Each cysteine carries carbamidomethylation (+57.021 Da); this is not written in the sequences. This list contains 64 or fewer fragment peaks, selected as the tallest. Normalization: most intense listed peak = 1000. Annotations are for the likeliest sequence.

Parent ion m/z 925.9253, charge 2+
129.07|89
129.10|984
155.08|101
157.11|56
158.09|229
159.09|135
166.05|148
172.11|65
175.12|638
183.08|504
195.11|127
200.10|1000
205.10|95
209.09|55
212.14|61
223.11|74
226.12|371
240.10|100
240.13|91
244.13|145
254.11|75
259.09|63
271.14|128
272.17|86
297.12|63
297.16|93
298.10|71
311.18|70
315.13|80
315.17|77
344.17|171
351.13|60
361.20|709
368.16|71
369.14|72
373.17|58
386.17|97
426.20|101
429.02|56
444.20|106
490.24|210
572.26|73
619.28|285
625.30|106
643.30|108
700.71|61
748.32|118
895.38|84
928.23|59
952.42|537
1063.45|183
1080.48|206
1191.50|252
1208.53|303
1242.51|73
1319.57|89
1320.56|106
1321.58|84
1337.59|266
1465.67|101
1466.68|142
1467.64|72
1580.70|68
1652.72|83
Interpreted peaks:
* 175.12 = y1
* 361.20 = y2
* 490.24 = y3
* 619.28 = y4
* 748.32 = y5
* 895.38 = y6
* 952.42 = y7
* 1080.48 = y8
* 1208.53 = y9
* 1337.59 = y10
* 1465.67 = y11
* 1580.70 = y12
* 200.10 = b2
* 271.14 = b3
* 386.17 = b4
* 643.30 = b6
* 157.11 = y1-H2O
* 158.09 = y1-NH3
* 344.17 = y2-NH3
* 1063.45 = y8-NH3
* 1191.50 = y9-NH3
* 1319.57 = y10-H2O
* 1320.56 = y10-NH3
* 183.08 = b2-NH3
* 254.11 = b3-NH3
* 368.16 = b4-H2O
* 369.14 = b4-NH3
* 625.30 = b6-H2O
* 172.11 = a2
* 205.10 = int GF
* 244.13 = int DK
* 259.09 = int EE
* 315.13 = int QAD
* 315.17 = int ADK
* 373.17 = int DKE
* 159.09 = imm(W)
* 1466.68 = y11 M+1
Candidate: AQADKEQQGFEEEWR 99%
Formula: C79H115N23O29
Monoisotopic mass: 1849.8231 Da
Share of listed intensity explained: 69%
Backbone bonds with an ion: 13 of 14

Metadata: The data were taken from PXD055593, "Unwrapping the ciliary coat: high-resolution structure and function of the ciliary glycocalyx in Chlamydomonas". Source organism: Chlamydomonas reinhardtii. Experimental condition: strain: M32; genotype: wild type; material: isolated cilia. Peptides were produced with trypsin as the protease. Acquired on Q Exactive HF with HCD.